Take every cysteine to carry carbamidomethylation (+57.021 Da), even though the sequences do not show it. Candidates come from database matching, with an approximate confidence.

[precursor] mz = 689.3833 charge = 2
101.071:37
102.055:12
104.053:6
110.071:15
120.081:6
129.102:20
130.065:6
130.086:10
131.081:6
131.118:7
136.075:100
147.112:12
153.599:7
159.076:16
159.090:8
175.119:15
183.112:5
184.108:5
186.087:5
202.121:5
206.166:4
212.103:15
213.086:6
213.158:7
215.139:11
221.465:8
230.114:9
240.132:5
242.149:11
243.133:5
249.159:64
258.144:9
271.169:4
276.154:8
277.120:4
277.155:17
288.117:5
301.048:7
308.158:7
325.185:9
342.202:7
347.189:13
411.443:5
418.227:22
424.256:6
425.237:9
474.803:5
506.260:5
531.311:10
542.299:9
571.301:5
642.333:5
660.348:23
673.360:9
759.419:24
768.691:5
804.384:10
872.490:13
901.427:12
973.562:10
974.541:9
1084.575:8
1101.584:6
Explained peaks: 101.071 -> Imm-Q; 102.055 -> Imm-E; 129.102 -> y1-H2O; 130.086 -> y1-NH3; 136.075 -> Imm-Y; 147.112 -> y1; 212.103 -> internal QT-H2O; 213.158 -> internal LV; 215.139 -> internal TL; 230.114 -> internal QT; 242.149 -> internal LQ; 243.133 -> internal EI; 249.159 -> a2; 258.144 -> y2-H2O; 276.154 -> y2; 277.155 -> b2; 342.202 -> internal LVE; 347.189 -> y3; 418.227 -> y4; 506.260 -> b4; 531.311 -> y5; 542.299 -> y10-H2O++; 642.333 -> y6-H2O; 660.348 -> y6; 759.419 -> y7; 973.562 -> y9; 1084.575 -> y10-NH3
Top hit: YLQTLVEIAAEK
How sure: high, 99%
Close rivals: none found
Modifications: none
Explained intensity: 65%
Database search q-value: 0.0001
Taxon: Nitrospira moscoviensis
Precursor neutral mass: 1376.752 Da

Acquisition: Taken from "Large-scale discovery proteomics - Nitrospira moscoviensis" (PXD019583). In terms of species, the sample is from Nitrospira moscoviensis. Recorded for this sample: run type: fraction series; strain: M-1; genome: NZ_CP011801.1; material: cells; medium: NOB mineral salts medium with nitrite; setting: membrane bioreactor, steady state; extract: soluble protein fraction, high pH reversed-phase fractionated; fraction: high pH fraction 4. The protease here was trypsin. Source instrument: Q Exactive.